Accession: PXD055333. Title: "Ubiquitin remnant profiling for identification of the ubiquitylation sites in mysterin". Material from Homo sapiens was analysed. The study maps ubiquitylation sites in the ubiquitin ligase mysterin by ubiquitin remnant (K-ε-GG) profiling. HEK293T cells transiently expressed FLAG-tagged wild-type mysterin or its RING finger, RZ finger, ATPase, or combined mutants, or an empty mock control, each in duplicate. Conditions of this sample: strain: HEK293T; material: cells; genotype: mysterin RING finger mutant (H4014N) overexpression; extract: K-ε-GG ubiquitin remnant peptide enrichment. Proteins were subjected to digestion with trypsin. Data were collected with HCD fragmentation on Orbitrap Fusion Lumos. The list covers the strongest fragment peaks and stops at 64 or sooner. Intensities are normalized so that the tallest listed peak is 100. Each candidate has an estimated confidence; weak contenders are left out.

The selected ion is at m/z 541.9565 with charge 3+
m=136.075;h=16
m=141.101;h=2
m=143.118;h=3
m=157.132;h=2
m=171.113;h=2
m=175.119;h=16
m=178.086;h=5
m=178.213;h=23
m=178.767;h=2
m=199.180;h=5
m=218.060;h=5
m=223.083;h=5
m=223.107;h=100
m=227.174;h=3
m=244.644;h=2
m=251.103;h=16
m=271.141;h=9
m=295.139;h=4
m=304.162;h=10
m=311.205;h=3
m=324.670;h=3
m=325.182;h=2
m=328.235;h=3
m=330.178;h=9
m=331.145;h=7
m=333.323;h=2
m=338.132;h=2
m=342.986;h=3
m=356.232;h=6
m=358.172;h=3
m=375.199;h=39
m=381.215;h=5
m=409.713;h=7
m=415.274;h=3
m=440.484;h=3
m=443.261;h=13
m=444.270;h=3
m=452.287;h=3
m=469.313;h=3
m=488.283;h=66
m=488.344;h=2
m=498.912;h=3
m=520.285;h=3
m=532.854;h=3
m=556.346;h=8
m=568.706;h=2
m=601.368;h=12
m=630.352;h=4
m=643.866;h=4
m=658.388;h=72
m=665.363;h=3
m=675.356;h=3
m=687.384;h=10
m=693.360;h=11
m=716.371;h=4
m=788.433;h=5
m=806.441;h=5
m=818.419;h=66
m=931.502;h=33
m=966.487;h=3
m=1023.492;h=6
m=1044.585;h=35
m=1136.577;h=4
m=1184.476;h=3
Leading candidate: SYSK[+114.0429]LLC[+57.0215]GLLAER, probability 99%
Mods: a diglycine remnant of ubiquitin on K4 and carbamidomethylation on C7
Theoretical neutral mass: 1622.8450 Da
Mass error: +1.6 ppm
Intensity explained: 85%
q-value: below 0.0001
Protein: Macrophage migration inhibitory factor (MIF, P14174)
Assignments:
  136.075 immonium Y
  143.118 internal GL-CO
  171.113 internal GL
  175.119 y1
  199.180 internal LL-CO
  218.060 internal C[+57.0215]G
  223.107 a2
  227.174 internal LL
  244.644 y4(2+)
  251.103 b2
  304.162 y2
  328.235 internal K[+114.0429]L-CO
  330.178 internal SK[+114.0429]
  331.145 internal LC[+57.0215]G
  338.132 b3
  356.232 internal K[+114.0429]L
  358.172 y3-NH3
  375.199 y3
  409.713 y7(2+)
  443.261 internal SK[+114.0429]L
  469.313 internal K[+114.0429]LL
  488.283 y4
  556.346 internal SK[+114.0429]LL
  601.368 y5
  643.866 y10(2+)
  658.388 y6
  665.363 a5
  687.384 y11(2+)
  693.360 b5
  716.371 b12-H2O(2+)
  788.433 b6-H2O
  806.441 b6
  818.419 y7
  931.502 y8
  1023.492 b8
  1044.585 y9
  1136.577 b9